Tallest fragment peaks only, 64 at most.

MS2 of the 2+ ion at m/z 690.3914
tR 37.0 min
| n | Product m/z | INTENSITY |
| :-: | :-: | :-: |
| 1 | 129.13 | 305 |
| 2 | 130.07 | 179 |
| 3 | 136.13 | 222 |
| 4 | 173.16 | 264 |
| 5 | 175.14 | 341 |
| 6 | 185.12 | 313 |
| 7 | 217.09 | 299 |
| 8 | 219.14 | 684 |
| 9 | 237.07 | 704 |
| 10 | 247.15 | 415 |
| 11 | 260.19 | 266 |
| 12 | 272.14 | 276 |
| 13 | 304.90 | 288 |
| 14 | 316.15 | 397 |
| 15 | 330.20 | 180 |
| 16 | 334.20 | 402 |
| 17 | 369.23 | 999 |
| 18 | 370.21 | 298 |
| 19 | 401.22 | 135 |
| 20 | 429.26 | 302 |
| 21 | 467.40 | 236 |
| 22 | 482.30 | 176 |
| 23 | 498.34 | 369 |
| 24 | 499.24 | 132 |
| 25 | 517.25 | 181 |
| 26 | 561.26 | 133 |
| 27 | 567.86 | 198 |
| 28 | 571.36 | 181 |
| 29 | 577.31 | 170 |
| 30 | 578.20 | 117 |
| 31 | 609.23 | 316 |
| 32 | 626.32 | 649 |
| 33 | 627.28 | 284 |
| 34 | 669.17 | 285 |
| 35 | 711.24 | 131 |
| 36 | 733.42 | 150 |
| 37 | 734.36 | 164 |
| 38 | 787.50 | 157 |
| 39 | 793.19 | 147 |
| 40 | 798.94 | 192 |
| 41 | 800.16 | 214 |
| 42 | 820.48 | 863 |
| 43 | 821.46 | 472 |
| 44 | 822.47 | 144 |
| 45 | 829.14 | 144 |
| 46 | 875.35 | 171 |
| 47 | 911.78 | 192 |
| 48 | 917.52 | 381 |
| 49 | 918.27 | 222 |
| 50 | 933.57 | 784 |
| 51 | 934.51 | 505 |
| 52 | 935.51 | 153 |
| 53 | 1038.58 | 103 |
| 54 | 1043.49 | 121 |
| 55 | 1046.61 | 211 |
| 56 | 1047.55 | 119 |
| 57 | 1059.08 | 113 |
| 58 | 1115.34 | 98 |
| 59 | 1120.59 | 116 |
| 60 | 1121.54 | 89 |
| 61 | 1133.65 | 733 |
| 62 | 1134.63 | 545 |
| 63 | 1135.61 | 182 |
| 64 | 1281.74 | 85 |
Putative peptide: VFSIISSEKELK [0.99]
Modifications: none
Formula: C63H106N14O20
Theoretical neutral mass: 1378.7708 Da
Explained intensity: 43%
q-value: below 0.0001
Protein's organism: Mus musculus
Precursor neutral mass: 1378.768 Da
Order not fixed by the main ion series: V1-F2, K9-E10, L11-K12
Interpreted peaks: 820.48 y7; 933.57 y8; 1133.65 y10; 219.14 a2; 1134.63 y10 13C; 934.51 y8 13C; 821.46 y7 13C; 247.15 b2; 334.20 b3; 316.15 b3-18; 129.13 y1-18; 429.26 b4-18; 260.19 y2; 467.40 y8^2; 1046.61 y9; 517.25 y4; 734.36 b7; 733.42 y6; 1047.55 y9 13C; 1120.59 b10; 1121.54 b10 13C

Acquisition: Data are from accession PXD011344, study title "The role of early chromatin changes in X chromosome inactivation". Source organism: Mus musculus. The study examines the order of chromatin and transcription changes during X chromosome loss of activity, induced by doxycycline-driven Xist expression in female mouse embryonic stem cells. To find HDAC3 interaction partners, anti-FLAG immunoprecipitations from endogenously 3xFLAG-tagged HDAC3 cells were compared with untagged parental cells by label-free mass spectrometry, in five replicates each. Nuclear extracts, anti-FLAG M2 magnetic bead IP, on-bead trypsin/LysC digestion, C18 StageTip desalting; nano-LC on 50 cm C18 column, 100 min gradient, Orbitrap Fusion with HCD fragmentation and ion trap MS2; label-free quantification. Experimental condition: strain: TX1072 female embryonic stem cell line or derived clone; material: embryonic stem cell nuclear extract; extract: anti-FLAG immunoprecipitation, on-bead digest. The digestion used trypsin. Mass spectrometer Orbitrap Fusion, fragmentation HCD. The fragment scans are low resolution (about ±0.5 m/z).